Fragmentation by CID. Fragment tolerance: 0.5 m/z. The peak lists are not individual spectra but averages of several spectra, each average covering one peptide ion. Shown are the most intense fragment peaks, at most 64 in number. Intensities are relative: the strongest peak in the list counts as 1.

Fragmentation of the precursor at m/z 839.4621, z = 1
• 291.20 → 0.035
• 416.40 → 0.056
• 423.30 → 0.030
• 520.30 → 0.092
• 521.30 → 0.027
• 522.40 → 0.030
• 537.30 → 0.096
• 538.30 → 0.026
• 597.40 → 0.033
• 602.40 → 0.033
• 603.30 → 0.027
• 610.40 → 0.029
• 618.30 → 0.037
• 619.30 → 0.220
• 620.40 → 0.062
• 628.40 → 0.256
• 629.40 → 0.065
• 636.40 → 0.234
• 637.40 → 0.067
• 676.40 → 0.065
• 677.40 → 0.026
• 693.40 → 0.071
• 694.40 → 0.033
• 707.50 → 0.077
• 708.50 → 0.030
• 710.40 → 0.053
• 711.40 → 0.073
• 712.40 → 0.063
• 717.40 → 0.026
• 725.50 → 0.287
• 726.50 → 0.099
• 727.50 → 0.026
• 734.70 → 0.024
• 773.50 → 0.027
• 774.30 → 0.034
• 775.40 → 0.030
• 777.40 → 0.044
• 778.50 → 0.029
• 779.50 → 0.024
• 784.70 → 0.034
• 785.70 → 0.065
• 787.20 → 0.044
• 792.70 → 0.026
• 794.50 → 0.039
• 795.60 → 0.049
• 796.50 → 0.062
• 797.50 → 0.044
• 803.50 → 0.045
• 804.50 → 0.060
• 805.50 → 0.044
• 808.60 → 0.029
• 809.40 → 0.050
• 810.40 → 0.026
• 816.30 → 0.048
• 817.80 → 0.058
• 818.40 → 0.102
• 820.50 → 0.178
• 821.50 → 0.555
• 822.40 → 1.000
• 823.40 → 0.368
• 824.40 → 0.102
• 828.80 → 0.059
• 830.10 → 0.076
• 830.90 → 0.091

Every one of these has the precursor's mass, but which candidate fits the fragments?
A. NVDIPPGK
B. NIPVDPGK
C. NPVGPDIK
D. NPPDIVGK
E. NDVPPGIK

(D)
b and y ions matched: 3 for A, 4 for B, 3 for C, 6 for D and 3 for E.

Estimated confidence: 99%
Interpreted peaks:
m/z 537.30: b5
m/z 538.30: b5 iso1
m/z 628.40: y6
m/z 629.40: y6 iso1
m/z 636.40: b6
m/z 637.40: b6 iso1
m/z 725.50: y7
m/z 726.50: y7 iso1
m/z 821.50: precursor-H2O
m/z 822.40: precursor-NH3